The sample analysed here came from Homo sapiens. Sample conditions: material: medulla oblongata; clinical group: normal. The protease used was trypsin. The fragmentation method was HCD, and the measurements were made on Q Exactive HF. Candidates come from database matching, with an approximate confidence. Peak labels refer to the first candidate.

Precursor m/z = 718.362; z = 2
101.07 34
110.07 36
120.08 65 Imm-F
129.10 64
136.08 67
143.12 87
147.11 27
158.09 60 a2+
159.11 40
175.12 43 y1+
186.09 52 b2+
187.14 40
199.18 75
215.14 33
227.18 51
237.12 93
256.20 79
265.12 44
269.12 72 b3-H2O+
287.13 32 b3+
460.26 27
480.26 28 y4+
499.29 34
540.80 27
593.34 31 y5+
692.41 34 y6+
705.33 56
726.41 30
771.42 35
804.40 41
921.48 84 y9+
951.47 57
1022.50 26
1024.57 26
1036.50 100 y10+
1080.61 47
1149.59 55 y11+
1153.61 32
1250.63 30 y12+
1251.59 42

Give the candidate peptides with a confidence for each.
NATLDGGDVLFTGR
Chance of being right: 0.99

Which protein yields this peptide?
N(G),N(G)-dimethylarginine dimethylaminohydrolase 1 (DDAH1, O94760), residues 123 to 136.

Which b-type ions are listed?
b2 and b3.

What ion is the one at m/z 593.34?
The ion y5+ gives the peak at m/z 593.34; it corresponds to the last 5 residues (LFTGR), charge 1+.